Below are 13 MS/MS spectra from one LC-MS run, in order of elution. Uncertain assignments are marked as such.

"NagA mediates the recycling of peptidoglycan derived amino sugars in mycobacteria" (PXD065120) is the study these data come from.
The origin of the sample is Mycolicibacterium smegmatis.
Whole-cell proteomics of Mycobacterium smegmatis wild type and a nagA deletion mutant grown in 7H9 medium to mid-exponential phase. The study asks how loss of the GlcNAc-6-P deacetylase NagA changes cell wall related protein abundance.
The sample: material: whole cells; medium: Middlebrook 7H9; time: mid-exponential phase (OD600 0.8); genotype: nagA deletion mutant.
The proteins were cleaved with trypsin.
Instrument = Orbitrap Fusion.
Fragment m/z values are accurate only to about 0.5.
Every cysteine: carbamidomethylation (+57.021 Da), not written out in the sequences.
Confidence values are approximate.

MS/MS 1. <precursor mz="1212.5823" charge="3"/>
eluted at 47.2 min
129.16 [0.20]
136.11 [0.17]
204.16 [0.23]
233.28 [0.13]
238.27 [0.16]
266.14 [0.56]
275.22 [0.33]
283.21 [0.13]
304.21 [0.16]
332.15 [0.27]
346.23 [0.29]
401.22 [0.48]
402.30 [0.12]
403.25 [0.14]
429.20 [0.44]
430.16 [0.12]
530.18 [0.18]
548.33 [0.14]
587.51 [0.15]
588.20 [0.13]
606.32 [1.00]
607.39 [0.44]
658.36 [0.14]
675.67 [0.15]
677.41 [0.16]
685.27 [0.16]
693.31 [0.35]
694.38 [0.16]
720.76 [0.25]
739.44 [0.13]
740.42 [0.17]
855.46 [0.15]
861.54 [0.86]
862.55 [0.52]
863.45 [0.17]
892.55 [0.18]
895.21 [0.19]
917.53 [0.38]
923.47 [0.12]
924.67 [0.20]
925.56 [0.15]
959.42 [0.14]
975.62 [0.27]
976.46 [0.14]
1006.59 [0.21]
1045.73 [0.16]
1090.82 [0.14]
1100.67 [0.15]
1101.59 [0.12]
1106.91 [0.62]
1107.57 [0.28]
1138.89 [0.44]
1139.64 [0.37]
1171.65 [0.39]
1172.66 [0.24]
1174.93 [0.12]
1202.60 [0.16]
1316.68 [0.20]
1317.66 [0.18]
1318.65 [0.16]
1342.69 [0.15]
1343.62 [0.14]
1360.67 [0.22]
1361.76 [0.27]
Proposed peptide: KVVHTSSGGSVYGTPPAYPTSEDM[+15.9949]PVNPASPYAAGK - 90%
Modified residues: oxidation on M24
Share of listed intensity explained: 49%
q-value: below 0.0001
Precursor neutral mass: 3634.725 Da
Order not shown by the fragments: K1-T5, G8-Y12, G13-T14, P15-Y18, P19-D23, P25-V26, P28-A29, P31-Y32, G35-K36
Peak assignments: 129.16: y1-H2O, 136.11: imm. Y, 204.16: y2, 275.22: y3, 283.21: b5++, 346.23: y4, 548.33: b5-NH3, 606.32: y6, 607.39: y6 isotope, 693.31: y7, 694.38: y7 isotope, 739.44: b7, 861.54: y9, 862.55: y9 isotope, 895.21: b18++, 923.47: b10-NH3, 924.67: y18++, 975.62: y10, 976.46: y10 isotope, 1138.89: y22++, 1171.65: y12, 1172.66: y12 isotope, 1202.60: b12, 1318.65: y13, 1342.69: b14-H2O, 1343.62: b14-H2O isotope, 1360.67: b14

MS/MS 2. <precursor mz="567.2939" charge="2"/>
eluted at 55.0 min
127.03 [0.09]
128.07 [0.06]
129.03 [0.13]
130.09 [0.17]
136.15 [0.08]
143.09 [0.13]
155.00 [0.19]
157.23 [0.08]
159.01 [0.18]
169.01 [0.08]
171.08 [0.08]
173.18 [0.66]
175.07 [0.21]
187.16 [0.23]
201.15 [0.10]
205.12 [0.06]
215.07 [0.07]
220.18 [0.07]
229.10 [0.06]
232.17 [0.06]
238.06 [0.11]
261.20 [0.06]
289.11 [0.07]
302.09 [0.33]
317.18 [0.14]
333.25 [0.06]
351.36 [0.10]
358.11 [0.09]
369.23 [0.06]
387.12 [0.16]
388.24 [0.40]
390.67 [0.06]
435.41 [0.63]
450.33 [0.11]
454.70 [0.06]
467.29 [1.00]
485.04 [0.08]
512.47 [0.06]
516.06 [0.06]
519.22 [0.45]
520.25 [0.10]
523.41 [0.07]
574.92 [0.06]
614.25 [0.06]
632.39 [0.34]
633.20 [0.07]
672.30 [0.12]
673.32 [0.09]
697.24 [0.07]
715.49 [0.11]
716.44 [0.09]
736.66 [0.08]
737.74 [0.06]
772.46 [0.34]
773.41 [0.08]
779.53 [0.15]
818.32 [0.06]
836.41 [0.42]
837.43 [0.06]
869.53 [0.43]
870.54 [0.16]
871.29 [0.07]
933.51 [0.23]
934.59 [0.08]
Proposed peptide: SIPGM[+15.9949]LMAAAR - 99%
Modified residues: oxidation on M5
Share of listed intensity explained: 43%
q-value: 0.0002
Precursor neutral mass: 1132.573 Da
Order not shown by the fragments: S1-I2
Peak assignments: 173.18: a2, 175.07: y1, 201.15: b2, 229.10: y2-NH3, 317.18: y3, 388.24: y4, 467.29: y9++, 519.22: y5, 520.25: y5 isotope, 632.39: y6, 633.20: y6 isotope, 779.53: y7, 836.41: y8, 837.43: y8 isotope, 933.51: y9, 934.59: y9 isotope

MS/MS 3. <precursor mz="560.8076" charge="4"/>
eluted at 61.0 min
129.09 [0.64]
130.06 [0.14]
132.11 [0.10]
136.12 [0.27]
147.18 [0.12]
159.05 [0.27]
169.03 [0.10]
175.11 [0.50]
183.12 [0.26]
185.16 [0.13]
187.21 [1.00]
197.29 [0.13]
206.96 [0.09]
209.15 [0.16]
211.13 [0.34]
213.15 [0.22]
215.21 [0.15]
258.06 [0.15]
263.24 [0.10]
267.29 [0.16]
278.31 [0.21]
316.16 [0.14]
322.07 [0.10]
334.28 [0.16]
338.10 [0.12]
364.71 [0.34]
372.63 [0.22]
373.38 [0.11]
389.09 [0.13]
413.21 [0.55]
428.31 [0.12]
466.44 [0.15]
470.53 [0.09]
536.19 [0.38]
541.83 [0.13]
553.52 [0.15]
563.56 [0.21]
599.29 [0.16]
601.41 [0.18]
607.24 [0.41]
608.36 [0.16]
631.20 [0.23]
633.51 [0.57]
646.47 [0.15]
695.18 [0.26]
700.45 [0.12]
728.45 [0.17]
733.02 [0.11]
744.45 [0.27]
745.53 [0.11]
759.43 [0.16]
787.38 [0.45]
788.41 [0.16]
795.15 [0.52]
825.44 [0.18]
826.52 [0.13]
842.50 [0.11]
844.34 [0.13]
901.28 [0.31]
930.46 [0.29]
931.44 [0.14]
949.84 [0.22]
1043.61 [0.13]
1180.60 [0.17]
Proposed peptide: KTLPLVAEHAHIWHAFVDR - 99%
Modified residues: none
Share of listed intensity explained: 39%
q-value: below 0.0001
Precursor neutral mass: 2239.201 Da
Order not shown by the fragments: K1-L3, H9-A10, V17-D18
Peak assignments: 159.05: imm. W, 175.11: y1, 213.15: b2-NH3, 389.09: y3, 536.19: y4, 553.52: b5, 599.29: b11++, 607.24: y5, 608.36: y5 isotope, 633.51: y16+++, 695.18: y11++, 744.45: y6, 745.53: y6 isotope, 759.43: y12++, 795.15: y13++, 901.28: y15++, 930.46: y7, 931.44: y7 isotope, 949.84: y16++, 1043.61: y8, 1180.60: y9

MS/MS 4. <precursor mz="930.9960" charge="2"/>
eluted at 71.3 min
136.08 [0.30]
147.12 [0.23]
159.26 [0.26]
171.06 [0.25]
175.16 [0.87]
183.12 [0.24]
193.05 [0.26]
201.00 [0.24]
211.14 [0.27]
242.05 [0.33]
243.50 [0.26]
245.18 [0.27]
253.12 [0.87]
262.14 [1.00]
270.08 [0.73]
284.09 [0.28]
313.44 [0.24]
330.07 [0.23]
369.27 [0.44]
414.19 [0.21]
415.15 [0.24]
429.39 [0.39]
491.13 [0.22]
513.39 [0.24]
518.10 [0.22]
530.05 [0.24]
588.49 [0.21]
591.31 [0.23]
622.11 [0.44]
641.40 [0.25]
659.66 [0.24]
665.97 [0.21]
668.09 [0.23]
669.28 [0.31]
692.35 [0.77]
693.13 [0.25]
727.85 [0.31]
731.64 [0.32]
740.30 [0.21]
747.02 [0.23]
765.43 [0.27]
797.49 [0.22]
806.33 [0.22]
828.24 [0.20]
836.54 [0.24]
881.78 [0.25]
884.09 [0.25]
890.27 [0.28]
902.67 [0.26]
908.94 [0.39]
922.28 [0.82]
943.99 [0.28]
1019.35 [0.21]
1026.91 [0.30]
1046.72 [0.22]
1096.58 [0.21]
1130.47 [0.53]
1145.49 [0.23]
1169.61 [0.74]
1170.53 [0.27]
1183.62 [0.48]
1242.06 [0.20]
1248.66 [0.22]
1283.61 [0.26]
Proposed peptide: LRVPLVSSAMDTVTESR - 99%
Modified residues: none
Share of listed intensity explained: 40%
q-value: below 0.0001
Precursor neutral mass: 1859.977 Da
Order not shown by the fragments: L1-R2, P4-V6, S8-D11, V13-E15
Peak assignments: 175.16: y1, 242.05: a2, 245.18: y2-NH3, 253.12: b2-NH3, 262.14: y2, 270.08: b2, 369.27: b3, 591.31: y5, 692.35: y6, 747.02: y14++, 765.43: b7, 922.28: parent-H2O++, 1096.58: y10, 1169.61: b11, 1170.53: b11 isotope, 1183.62: y11

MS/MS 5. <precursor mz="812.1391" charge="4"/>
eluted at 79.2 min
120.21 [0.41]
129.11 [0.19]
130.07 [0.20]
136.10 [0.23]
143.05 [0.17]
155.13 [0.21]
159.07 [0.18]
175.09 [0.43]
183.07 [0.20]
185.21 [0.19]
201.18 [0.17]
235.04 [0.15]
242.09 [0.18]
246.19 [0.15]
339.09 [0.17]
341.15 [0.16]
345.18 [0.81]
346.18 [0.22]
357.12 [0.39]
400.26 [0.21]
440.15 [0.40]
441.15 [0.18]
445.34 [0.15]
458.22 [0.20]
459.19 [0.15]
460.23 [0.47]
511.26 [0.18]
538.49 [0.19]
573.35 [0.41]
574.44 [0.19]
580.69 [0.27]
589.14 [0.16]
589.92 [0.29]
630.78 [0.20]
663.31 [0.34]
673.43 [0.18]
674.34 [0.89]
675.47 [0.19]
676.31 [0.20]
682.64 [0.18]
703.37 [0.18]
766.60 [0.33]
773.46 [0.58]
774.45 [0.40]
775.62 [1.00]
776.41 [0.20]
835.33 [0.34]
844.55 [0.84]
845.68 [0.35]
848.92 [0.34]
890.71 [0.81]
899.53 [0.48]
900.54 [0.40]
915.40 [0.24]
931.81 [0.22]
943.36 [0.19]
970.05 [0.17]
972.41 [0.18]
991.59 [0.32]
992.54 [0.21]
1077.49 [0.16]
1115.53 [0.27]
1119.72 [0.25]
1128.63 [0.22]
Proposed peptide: ASAAVEHGDTHTVSADFTPGSDTFAVTLDGLR - 99%
Modified residues: none
Share of listed intensity explained: 46%
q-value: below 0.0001
Precursor neutral mass: 3244.527 Da
Order not shown by the fragments: A1-S2, A3-V5, E6-T18, G20-D22, G30-L31
Peak assignments: 120.21: imm. F, 159.07: b2, 175.09: y1, 345.18: y3, 400.26: b5, 460.23: y4, 511.26: b6-H2O, 573.35: y5, 574.44: y5 isotope, 674.34: y6, 675.47: y6 isotope, 676.31: y13++, 773.46: y7, 775.62: b16++ or y15++, 844.55: y8, 845.68: y8 isotope, 848.92: y16++ or b17++, 899.53: b18++, 991.59: y9, 992.54: y9 isotope, 1077.49: b22++

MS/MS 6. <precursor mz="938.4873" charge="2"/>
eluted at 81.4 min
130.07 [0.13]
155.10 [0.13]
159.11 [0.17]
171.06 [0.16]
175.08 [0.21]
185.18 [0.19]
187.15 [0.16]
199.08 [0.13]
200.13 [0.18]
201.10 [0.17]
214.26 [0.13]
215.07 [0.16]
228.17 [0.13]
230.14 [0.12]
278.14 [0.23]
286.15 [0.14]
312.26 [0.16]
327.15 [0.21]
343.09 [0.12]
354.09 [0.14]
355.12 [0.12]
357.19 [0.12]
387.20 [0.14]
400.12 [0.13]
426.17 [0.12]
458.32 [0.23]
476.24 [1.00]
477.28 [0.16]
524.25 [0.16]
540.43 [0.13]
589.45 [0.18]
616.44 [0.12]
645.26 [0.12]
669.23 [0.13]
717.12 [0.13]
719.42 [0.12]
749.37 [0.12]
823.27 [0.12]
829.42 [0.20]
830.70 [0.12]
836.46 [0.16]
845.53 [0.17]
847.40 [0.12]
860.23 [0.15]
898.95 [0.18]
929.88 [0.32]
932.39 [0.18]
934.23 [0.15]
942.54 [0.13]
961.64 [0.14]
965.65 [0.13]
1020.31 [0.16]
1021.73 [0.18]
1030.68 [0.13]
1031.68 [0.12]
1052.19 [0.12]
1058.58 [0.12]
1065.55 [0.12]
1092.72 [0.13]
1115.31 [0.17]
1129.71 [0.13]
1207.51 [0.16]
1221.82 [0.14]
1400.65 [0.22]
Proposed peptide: WPSGIKDGAEFVIPTMK - 90%
Modified residues: none
Share of listed intensity explained: 32%
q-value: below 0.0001
Precursor neutral mass: 1874.960 Da
Order not shown by the fragments: P2-K6, G8-V12, P14-T15, M16-K17
Peak assignments: 130.07: y1-NH3, 278.14: y2, 343.09: a3, 400.12: a4, 458.32: y4-H2O, 476.24: y4, 477.28: y4 isotope, 589.45: y5, 669.23: b6, 823.27: b8-H2O, 845.53: y16++, 929.88: parent-H2O++, 1092.72: y10, 1207.51: y11, 1400.65: b13

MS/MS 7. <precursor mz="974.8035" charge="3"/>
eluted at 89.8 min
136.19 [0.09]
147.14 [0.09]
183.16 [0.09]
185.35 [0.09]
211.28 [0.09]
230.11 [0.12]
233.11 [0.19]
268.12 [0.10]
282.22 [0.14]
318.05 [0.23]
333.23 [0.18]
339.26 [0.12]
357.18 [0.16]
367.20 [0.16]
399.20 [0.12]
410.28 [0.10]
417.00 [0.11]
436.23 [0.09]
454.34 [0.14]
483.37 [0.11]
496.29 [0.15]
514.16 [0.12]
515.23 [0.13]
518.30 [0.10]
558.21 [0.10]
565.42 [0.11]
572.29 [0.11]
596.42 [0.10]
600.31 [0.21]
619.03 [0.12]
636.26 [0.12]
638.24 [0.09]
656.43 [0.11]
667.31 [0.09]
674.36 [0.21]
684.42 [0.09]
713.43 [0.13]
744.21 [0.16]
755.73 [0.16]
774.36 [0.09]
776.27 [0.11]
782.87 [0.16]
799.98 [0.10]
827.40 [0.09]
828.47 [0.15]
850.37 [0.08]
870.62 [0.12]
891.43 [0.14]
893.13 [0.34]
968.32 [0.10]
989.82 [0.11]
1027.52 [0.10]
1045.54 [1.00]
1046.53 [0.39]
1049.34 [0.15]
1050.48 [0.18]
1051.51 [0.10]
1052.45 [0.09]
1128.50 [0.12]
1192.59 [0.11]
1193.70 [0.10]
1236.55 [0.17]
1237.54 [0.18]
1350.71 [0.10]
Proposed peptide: TTDVTGVVTLPEGTEMVM[+15.9949]PGDNTDISVK - 80%; else TTDVTGVVTLPEGTEM[+15.9949]VMPGDNTDISVK - 5%
Precursor neutral mass: 2921.389 Da
Peak assignments (first sequence): 147.14: y1, 318.05: b3, 333.23: y3, 399.20: b4-H2O, 518.30: b5, 656.43: b7-H2O, 674.36: b7, 891.43: y8, 968.32: y18++, 1027.52: y10-H2O, 1045.54: y10, 1046.53: y10 isotope, 1192.59: y11, 1193.70: y11 isotope

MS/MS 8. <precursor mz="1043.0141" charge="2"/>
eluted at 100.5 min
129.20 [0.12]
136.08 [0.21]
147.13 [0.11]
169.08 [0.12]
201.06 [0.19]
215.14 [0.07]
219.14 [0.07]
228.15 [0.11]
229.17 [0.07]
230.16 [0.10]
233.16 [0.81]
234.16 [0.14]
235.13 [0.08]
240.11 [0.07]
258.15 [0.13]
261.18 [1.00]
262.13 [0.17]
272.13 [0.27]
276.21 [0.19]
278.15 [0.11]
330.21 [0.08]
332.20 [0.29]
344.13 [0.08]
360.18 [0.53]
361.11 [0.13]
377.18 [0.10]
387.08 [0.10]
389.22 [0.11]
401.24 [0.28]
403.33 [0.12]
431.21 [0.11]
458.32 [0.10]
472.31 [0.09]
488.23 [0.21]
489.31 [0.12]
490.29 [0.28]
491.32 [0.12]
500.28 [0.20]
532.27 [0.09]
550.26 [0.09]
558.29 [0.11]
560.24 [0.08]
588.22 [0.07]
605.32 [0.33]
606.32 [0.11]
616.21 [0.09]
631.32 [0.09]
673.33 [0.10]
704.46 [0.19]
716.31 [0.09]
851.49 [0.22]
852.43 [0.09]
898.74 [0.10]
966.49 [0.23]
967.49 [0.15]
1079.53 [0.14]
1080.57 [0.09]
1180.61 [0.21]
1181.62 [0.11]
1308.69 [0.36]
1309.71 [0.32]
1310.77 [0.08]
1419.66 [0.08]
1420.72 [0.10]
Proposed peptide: MSAPYVQGATIDFVDTIEK - 99%
Modified residues: none
Share of listed intensity explained: 45%
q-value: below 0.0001
Precursor neutral mass: 2084.014 Da
Order not shown by the fragments: M1-S2, V6-Q7, G8-A9
Peak assignments: 129.20: y1-H2O, 136.08: imm. Y, 147.13: y1, 201.06: b2-H2O, 219.14: b2, 258.15: y2-H2O, 272.13: b3-H2O, 276.21: y2, 387.08: b4, 389.22: y3, 472.31: y4-H2O, 490.29: y4, 491.32: y4 isotope, 532.27: b5-H2O, 550.26: b5, 588.22: y5-NH3, 605.32: y5, 606.32: y5 isotope, 631.32: b6-H2O, 704.46: y6, 851.49: y7, 852.43: y7 isotope, 898.74: y16++, 966.49: y8, 967.49: y8 isotope, 1079.53: y9, 1080.57: y9 isotope, 1180.61: y10, 1181.62: y10 isotope, 1308.69: y12, 1309.71: y12 isotope

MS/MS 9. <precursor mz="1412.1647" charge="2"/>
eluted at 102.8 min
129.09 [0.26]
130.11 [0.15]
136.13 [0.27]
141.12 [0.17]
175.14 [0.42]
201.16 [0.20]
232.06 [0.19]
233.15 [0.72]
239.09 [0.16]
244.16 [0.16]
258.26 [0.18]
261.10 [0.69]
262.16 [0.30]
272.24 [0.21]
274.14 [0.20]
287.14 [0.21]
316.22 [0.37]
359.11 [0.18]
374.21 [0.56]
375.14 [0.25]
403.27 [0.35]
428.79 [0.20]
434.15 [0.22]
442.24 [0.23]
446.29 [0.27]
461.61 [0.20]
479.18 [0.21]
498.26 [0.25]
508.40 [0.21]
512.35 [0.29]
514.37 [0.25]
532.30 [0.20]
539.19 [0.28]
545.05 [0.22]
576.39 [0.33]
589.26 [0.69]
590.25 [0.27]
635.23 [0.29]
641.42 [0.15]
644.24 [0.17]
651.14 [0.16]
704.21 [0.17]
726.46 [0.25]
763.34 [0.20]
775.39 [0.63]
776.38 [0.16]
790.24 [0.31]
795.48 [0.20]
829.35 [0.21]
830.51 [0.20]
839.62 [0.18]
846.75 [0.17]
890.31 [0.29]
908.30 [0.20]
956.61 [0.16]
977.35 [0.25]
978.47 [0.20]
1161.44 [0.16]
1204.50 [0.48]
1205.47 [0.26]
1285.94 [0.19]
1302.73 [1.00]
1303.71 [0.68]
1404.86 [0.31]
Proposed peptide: FAPYLSAGSNPWGASINLSDADADEVR - 99%
Modified residues: none
Share of listed intensity explained: 31%
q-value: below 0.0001
Precursor neutral mass: 2822.315 Da
Order not shown by the fragments: F1-P3, L5-A14, S15-I16, N17-L18, A23-D24
Peak assignments: 136.13: imm. Y, 175.14: y1, 201.16: b2-H2O, 274.14: y2, 316.22: b3, 403.27: y3, 479.18: b4, 589.26: y5, 590.25: y5 isotope, 704.21: y6, 775.39: y7, 776.38: y7 isotope, 890.31: y8, 977.35: y9, 1204.50: y11, 1205.47: y11 isotope, 1404.86: y13

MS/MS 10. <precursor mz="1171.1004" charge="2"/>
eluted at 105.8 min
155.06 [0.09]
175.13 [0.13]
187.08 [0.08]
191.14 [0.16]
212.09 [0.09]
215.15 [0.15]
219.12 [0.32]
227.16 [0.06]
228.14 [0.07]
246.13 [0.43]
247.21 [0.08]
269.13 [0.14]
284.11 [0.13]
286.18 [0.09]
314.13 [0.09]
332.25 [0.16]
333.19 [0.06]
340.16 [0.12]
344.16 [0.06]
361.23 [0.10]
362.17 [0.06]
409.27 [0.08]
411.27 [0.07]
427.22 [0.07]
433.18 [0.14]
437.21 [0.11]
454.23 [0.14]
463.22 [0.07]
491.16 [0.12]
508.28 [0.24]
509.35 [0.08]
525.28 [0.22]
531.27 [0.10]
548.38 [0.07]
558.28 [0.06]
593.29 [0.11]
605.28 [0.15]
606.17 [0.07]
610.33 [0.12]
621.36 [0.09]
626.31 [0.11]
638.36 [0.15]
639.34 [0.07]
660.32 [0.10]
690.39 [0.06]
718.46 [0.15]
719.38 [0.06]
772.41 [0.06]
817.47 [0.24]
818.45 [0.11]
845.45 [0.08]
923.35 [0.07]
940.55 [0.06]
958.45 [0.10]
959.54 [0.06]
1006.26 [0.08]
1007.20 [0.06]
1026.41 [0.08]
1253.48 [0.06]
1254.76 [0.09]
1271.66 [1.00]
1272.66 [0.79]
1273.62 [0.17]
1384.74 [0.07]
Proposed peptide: AFITPNGANAIPSEINAWLDAR - 99%
Modified residues: none
Share of listed intensity explained: 47%
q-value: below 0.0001
Precursor neutral mass: 2340.186 Da
Order not shown by the fragments: A1-F2, P5-A8, N9-A10, P12-S13, N16-A17, W18-L19
Peak assignments: 175.13: y1, 191.14: a2, 219.12: b2, 228.14: y2-H2O, 246.13: y2, 314.13: b3-H2O, 332.25: b3, 344.16: y3-NH3, 361.23: y3, 433.18: b4, 626.31: b6-H2O, 660.32: y5, 772.41: b8, 845.45: y7, 958.45: y8, 959.54: y8 isotope, 1254.76: b13, 1271.66: y11, 1272.66: y11 isotope, 1384.74: y12

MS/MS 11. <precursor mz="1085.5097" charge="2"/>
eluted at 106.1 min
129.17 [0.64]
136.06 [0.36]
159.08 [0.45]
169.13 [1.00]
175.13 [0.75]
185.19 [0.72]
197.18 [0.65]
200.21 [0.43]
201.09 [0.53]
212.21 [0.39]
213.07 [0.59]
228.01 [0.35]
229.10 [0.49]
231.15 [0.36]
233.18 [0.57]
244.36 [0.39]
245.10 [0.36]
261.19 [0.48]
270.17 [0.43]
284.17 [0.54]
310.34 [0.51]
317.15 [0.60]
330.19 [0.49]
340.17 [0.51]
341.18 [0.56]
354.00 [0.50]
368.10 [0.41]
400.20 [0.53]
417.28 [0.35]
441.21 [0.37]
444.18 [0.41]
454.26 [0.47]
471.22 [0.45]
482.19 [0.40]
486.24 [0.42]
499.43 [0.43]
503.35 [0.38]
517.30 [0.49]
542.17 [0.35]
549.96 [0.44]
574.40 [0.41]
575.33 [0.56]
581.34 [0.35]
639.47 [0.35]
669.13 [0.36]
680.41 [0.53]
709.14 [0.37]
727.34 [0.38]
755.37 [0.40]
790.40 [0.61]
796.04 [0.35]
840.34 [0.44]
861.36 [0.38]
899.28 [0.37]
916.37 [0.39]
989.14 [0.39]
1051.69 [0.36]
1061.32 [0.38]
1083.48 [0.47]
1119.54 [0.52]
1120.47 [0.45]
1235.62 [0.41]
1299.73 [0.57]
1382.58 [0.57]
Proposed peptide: M[+15.9949]LSLDNVFDSDELTAWAAR - 90%
Modified residues: oxidation on M1
Share of listed intensity explained: 19%
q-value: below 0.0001
Precursor neutral mass: 2169.005 Da
Order not shown by the fragments: M1-L2, S3-D9, S10-E12, L13-T14
Peak assignments: 159.08: imm. W, 175.13: y1, 233.18: a2, 261.19: b2, 317.15: y3, 330.19: b3-H2O, 503.35: y4, 574.40: y5, 1119.54: y10, 1120.47: y10 isotope, 1382.58: b12

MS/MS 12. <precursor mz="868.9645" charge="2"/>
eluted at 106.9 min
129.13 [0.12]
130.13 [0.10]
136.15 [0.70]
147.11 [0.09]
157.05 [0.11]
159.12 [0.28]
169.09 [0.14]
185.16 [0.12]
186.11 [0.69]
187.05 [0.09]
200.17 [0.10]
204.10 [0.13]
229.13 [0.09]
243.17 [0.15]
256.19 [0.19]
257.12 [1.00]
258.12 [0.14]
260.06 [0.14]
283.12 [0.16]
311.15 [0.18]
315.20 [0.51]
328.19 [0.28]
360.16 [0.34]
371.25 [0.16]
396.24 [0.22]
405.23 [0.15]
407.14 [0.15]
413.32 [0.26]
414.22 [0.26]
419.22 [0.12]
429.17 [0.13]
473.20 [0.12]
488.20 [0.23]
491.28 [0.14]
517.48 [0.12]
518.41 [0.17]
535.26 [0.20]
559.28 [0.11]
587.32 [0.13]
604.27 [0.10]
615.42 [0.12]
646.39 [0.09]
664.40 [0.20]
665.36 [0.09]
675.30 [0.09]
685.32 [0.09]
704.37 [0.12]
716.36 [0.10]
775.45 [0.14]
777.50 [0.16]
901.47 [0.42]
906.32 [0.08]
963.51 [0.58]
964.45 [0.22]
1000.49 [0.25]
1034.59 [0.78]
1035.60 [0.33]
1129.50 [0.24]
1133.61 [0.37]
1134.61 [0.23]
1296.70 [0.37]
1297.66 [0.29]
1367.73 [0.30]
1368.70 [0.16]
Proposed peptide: GQALAYVAGEIEQFIK - 99%
Modified residues: none
Share of listed intensity explained: 57%
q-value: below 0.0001
Precursor neutral mass: 1735.914 Da
Order not shown by the fragments: G1-Q2, G9-E10
Peak assignments: 129.13: y1-H2O, 136.15: imm. Y, 147.11: y1, 169.09: b2-NH3, 186.11: b2, 229.13: a3, 243.17: y2-NH3, 257.12: b3, 260.06: y2, 407.14: y3, 413.32: a5, 535.26: y4, 587.32: b6-NH3, 604.27: b6, 646.39: y5-H2O, 664.40: y5, 665.36: y5 isotope, 675.30: a7 or y12-H2O++, 685.32: b7-H2O, 777.50: y6, 963.51: y8, 964.45: y8 isotope, 1034.59: y9, 1035.60: y9 isotope, 1133.61: y10, 1134.61: y10 isotope, 1296.70: y11, 1297.66: y11 isotope, 1367.73: y12, 1368.70: y12 isotope

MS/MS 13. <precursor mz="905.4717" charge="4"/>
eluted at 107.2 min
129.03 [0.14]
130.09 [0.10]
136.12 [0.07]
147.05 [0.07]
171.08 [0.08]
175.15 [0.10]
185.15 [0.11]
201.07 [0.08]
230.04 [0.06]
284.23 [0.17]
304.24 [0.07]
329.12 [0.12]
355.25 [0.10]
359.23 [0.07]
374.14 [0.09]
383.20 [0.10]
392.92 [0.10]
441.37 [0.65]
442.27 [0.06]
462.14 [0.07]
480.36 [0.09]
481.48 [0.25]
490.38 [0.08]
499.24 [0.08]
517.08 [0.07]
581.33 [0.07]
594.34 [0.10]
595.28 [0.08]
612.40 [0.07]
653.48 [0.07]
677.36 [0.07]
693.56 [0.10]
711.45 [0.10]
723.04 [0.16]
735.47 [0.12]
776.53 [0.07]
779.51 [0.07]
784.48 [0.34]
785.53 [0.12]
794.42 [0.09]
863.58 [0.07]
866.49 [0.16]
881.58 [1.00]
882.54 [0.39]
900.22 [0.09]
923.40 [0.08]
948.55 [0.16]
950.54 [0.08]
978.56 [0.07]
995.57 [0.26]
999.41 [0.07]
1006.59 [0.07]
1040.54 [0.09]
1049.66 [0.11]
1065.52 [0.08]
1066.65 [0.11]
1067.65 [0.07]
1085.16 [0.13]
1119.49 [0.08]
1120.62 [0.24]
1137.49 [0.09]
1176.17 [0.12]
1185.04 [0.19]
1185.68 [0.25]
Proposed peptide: IGLVNDVYDDAEASLAAAHATAAEIAANPPLTVAGVK - 90%
Modified residues: none
Share of listed intensity explained: 59%
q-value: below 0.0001
Precursor neutral mass: 3617.858 Da
Order not shown by the fragments: I1-G2, N5-D6, Y8-A22, A23-E24, I25-A26, P30-V33, A34-V36
Peak assignments: 129.03: y1-H2O, 136.12: imm. Y, 147.05: y1, 171.08: b2, 284.23: b3, 355.25: a4, 374.14: y4, 383.20: b4, 392.92: y8++, 441.37: y9++, 480.36: b5-NH3, 594.34: b6-H2O, 612.40: b6, 711.45: b7, 784.48: y8, 785.53: y8 isotope, 863.58: y9-H2O, 881.58: y9, 882.54: y9 isotope, 995.57: y10, 1040.54: b21-H2O++, 1049.66: b21++ or y11-NH3, 1066.65: y11, 1067.65: y11 isotope, 1085.16: b22++, 1120.62: b23++ or y12-NH3, 1176.17: b24-H2O++, 1185.04: b24++